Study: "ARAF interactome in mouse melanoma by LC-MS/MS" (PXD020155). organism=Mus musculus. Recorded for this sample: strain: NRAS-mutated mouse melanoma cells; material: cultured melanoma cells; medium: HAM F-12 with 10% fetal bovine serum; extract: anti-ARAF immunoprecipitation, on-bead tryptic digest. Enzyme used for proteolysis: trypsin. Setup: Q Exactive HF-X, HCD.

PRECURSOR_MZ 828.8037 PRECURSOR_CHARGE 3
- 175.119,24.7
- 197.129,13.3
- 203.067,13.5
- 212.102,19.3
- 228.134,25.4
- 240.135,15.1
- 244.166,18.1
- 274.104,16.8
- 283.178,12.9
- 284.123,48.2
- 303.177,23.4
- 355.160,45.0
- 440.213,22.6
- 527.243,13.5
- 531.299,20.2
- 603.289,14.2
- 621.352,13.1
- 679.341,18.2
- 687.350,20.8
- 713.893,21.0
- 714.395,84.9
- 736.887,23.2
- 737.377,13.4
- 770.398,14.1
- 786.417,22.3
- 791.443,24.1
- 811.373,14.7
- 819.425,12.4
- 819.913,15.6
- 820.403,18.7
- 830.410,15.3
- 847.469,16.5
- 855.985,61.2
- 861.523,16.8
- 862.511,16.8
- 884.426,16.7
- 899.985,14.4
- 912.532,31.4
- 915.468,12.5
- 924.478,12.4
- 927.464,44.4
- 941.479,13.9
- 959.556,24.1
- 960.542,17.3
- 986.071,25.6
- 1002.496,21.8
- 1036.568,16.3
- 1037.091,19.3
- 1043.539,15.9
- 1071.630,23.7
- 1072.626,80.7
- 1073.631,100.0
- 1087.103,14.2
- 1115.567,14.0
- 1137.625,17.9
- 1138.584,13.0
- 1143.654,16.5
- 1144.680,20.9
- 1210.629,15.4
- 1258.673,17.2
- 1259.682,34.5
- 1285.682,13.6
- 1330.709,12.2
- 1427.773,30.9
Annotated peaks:
175.119 → y1
855.985 → y15^2
912.532 → y16^2
986.071 → y17^2
1036.568 → y18^2
1087.103 → y19^2
1137.625 → y20^2
899.985 → b17^2
847.469 → y15-17^2
1210.629 → b12-18
Top hit: LPTTTFIGGPENTLSLREIIRR [90%]
Molecular formula: C110H186N32O33 | Error: +1.3 ppm | Intensity explained: 16% | Species: Mus musculus | Observed mass: 2483.389 Da | Order not shown by the fragments: L1-P2, G8-R17, E18-R21